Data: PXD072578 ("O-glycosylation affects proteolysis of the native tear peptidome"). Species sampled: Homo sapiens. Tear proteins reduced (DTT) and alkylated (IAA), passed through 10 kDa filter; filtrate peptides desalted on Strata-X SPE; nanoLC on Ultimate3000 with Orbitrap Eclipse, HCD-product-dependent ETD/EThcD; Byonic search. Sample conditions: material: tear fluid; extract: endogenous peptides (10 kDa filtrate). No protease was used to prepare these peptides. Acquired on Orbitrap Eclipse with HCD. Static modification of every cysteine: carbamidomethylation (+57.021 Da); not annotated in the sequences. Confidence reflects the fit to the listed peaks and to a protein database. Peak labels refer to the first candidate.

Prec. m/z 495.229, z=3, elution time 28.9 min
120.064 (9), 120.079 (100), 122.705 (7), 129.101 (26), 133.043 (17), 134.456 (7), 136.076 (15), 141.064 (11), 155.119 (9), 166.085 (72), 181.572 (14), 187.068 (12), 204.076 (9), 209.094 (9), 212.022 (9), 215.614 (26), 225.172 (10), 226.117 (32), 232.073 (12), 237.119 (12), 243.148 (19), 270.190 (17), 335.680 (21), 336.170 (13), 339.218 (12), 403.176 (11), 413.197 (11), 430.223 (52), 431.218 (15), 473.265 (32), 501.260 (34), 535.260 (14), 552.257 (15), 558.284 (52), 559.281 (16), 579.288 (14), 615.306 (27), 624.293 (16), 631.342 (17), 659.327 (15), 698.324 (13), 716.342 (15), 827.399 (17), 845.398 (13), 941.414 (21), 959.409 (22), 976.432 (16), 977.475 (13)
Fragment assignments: {"y1 +F": 166.085, "y2 +A": 237.119, "b2 +RL": 270.190, "b3 +C": 430.223, "b3++": 215.614, "b4 +A": 501.260, "b5 +G": 558.284, "b6 +T": 659.327, "b7 +G": 716.342, "b8 +E": 845.398, "b11++ +NKC": 624.293, "b3-NH3": 413.197, "b8-H2O": 827.399, "b9-H2O": 941.414, "b10-H2O++": 535.260, "a4": 473.265, "internal CA": 232.073, "internal NKC": 403.176, "F immonium": 120.079, "C(cam) immonium": 133.043}
Candidate: RLCAGTGENKCAF (99%)
Chemical formula: C60H98N20O20S2
Protein's organism: Homo sapiens
Neutral mass: 1482.665 Da